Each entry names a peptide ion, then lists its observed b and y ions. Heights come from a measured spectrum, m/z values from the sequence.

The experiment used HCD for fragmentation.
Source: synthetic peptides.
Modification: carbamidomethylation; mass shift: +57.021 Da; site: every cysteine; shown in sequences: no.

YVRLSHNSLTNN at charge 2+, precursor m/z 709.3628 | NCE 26
643.336[100] <b11^2>
1070.574[92] <b9>
479.249[91] <b8^2>
756.415[55] <b6>
461.235[53] <y4>
348.151[52] <y3>
535.791[52] <b9^2>
957.490[45] <b8>
586.315[45] <b10^2>
247.104[31] <y2>
133.061[26] <y1>

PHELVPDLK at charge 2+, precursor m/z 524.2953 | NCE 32
260.197[100] <y2>
235.119[81] <b2>
475.769[76] <y8^2>
147.113[53] <y1>
472.277[48] <y4>
576.314[38] <b5>
813.472[34] <y7>
477.246[26] <b4>
364.162[21] <b3>
788.394[19] <b7>
684.429[10] <y6>
571.345[8] <y5>
901.478[4] <b8>
407.239[4] <y7^2>
375.224[2] <y3>

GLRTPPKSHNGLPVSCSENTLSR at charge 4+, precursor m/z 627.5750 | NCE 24
727.915[100] <b14^2>
629.854[84] <b12^2>
590.326[66] <y5>
806.400[63] <y7>
771.431[58] <b15^2>
476.283[43] <y4>
452.590[38] <b13^3>
719.368[32] <y6>
485.612[30] <b14^3>
483.719[27] <y8^2>
514.623[27] <b15^3>
375.235[24] <y3>
1053.463[23] <y9>
851.446[23] <b16^2>
678.006[18] <b19^3>
262.151[17] <y2>
527.235[16] <y9^2>
420.239[16] <b12^3>
966.431[14] <y8>
711.688[13] <b20^3>
639.992[13] <b18^3>
567.967[11] <b16^3>
625.296[10] <y11^2>
573.312[10] <b11^2>
959.484[8] <b18^2>
894.962[8] <b17^2>
175.119[8] <y1>
596.977[6] <b17^3>
403.704[5] <y7^2>
487.780[3] <b9^2>
295.666[3] <y5^2>
382.544[3] <b11^3>
1258.702[2] <b12>
428.262[2] <b4>

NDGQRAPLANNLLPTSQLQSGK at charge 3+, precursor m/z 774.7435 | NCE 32
945.500[100] <y9>
576.281[30] <b11^2>
632.823[21] <b12^2>
923.469[17] <b9>
473.254[17] <y9^2>
1151.555[16] <b11>
1058.584[16] <y10>
747.400[14] <y7>
852.432[13] <b8>
1037.512[12] <b10>
519.260[11] <b10^2>
642.295[11] <b6>
848.447[11] <y8>
532.309[8] <y5>
419.225[8] <y4>
1377.723[8] <b13>
291.166[7] <y3>
1264.639[7] <b12>
571.258[5] <b5>
230.077[5] <b2>
462.238[5] <b9^2>
660.367[4] <y6>
426.720[3] <b8^2>
204.134[2] <y2>
370.178[2] <b7^2>
529.796[1] <y10^2>
1171.668[1] <y11>
147.113[1] <y1>
415.157[1] <b4>
739.348[1] <b7>
321.651[1] <b6^2>
286.133[1] <b5^2>
689.365[1] <b13^2>
1047.077[1] <y20^2>
287.099[1] <b3>

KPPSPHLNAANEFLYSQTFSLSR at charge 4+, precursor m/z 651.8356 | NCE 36
628.823[100] <b12^2>
710.383[98] <y6>
925.474[69] <y8>
609.336[59] <y5>
175.119[47] <y1>
564.301[46] <b11^2>
702.357[45] <b13^2>
462.267[39] <y4>
1088.537[30] <y9>
471.761[26] <b9^2>
758.899[23] <b14^2>
507.280[21] <b10^2>
838.442[21] <y7>
1256.638[17] <b12>
262.151[17] <y2>
1013.553[12] <b10>
226.155[10] <b2>
375.235[10] <y3>
436.243[9] <b8^2>
322.679[8] <b6^2>

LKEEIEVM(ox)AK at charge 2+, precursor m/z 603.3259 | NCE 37
365.185[100] <y3>
964.466[75] <y8>
464.254[70] <y4>
242.186[68] <b2>
371.229[55] <b3>
593.296[54] <y5>
546.784[47] <y9^2>
218.150[45] <y2>
835.423[42] <y7>
147.113[40] <y1>
706.380[38] <y6>
500.271[15] <b4>
742.398[5] <b6>
841.467[5] <b7>
613.356[4] <b5>
1092.561[4] <y9>
353.694[1] <y6^2>

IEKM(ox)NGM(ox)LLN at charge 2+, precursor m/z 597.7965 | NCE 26
475.228[100] <b8^2>
949.448[71] <b8>
133.061[52] <y1>
952.459[45] <y8>
246.145[39] <y2>
531.770[38] <b9^2>
243.134[34] <b2>
518.264[33] <b4>
836.364[30] <b7>
418.686[29] <b7^2>
1062.532[26] <b9>
1081.502[15] <y9>
632.307[10] <b5>
359.229[8] <y3>
689.329[5] <b6>
563.286[5] <y5>
824.364[4] <y7>
541.254[4] <y9^2>
677.329[4] <y6>
371.229[3] <b3>

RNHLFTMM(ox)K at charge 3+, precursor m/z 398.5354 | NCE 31
408.210[100] <b3>
204.609[27] <b3^2>
147.113[25] <y1>
521.294[20] <b4>
271.151[20] <b2>
526.236[12] <y4>
673.305[11] <y5>
294.148[11] <y2>
385.209[10] <b6^2>
334.685[10] <b5^2>
261.151[9] <b4^2>
425.189[5] <y3>
668.363[4] <b5>
769.410[3] <b6>